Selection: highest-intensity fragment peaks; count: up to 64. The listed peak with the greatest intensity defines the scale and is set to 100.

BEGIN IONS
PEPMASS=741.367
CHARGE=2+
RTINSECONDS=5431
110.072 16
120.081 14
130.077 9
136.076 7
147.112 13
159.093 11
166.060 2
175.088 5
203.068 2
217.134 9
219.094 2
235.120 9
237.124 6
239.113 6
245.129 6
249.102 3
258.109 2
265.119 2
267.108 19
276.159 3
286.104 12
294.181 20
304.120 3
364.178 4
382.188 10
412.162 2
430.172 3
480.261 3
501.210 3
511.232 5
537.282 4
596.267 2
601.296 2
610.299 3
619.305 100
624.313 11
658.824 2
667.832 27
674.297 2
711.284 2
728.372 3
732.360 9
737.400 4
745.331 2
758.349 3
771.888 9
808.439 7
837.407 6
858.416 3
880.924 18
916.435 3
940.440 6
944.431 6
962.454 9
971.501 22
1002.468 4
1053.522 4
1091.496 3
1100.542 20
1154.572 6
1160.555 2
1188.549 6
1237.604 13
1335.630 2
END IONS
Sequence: FPHEYAISGWFK
Reliability: high, 99%
PTMs: none | Matched intensity: 75% | Bonds covered: 11 of 11 | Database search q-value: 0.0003 | Observed mass: 1480.719 Da | Residues the ladder does not order: none
Interpreted peaks:
110.072 → imm H
120.081 → imm F
136.076 → imm Y
147.112 → y1
159.093 → imm W
217.134 → a2
235.120 → PH internal
239.113 → HE-CO internal
245.129 → b2
267.108 → HE internal
294.181 → y2
364.178 → b3-H2O
382.188 → b3
412.162 → HEY-H2O internal
430.172 → HEY internal
480.261 → y3
501.210 → HEYA internal
511.232 → b4
537.282 → y4
610.299 → y10-H2O²⁺
619.305 → y10²⁺
624.313 → y5
658.824 → y11-H2O²⁺
667.832 → y11²⁺
674.297 → b5
732.360 → parent-H2O²⁺
737.400 → y6
745.331 → b6
808.439 → y7
858.416 → b7
971.501 → y8
1002.468 → b9
1100.542 → y9
1160.555 → a10
1188.549 → b10
1237.604 → y10
1335.630 → b11

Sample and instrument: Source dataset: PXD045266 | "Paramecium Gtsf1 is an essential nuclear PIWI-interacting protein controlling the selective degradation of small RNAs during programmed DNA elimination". Species sampled: Paramecium triaurelia. Sample details: strain: 51; material: whole cells; time: about 1.5 h before onset of autogamy; extract: anti-FLAG immunoprecipitation. Protease: trypsin. The measurements were made on LTQ Orbitrap Elite.